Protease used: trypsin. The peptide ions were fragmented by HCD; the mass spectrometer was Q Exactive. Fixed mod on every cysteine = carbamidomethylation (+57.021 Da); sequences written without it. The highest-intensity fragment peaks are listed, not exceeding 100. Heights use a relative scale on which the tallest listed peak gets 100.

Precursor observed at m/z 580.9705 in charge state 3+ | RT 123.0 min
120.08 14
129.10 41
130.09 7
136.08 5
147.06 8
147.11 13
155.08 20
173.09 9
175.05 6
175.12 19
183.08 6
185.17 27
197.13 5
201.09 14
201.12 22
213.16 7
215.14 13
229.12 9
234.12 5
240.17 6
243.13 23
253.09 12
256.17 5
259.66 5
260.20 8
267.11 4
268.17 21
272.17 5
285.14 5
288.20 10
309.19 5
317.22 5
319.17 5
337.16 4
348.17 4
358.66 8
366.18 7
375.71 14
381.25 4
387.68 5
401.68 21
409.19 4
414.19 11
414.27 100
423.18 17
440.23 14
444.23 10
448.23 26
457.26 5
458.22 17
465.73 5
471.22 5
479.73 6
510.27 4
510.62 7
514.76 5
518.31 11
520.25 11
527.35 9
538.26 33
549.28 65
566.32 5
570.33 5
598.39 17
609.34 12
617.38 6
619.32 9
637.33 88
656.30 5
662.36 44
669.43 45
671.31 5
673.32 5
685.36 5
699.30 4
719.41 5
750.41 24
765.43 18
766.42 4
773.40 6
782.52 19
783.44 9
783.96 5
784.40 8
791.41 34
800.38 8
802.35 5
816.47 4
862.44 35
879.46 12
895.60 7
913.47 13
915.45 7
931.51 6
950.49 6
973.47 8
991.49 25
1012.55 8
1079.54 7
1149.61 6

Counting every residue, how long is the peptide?
Peptide length = 15 residues.

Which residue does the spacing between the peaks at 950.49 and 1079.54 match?
The spacing of 129.05 matches glutamate (E), whose residue mass is 129.04.

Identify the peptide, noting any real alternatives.
HDLTAVIEAELTCLR - confident, 99%

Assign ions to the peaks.
| m/z | ion |
|---|---|
| 175.12 | y1 |
| 288.20 | y2 |
| 448.23 | y3 |
| 549.28 | y4 |
| 662.36 | y5 |
| 791.41 | y6 |
| 862.44 | y7 |
| 991.49 | y8 |
| 253.09 | b2 |
| 366.18 | b3 |
| 538.26 | b5 |
| 637.33 | b6 |
| 319.17 | b6++ |
| 750.41 | b7 |
| 375.71 | b7++ |
| 879.46 | b8 |
| 440.23 | b8++ |
| 950.49 | b9 |
| 1079.54 | b10 |
| 773.40 | y6-H2O |
| 973.47 | y8-H2O |
| 348.17 | b3-H2O |
| 520.25 | b5-H2O |
| 619.32 | b6-H2O |
| 510.27 | a5 |
| 609.34 | a6 |
Apparently also in the isolation window: VIPGLLHVLDDLANPR, charge 3, m/z 581.34; its peaks: b2 213.16, y2 272.17, y5 570.33, y6 685.36, y9 1012.55, y10 1149.61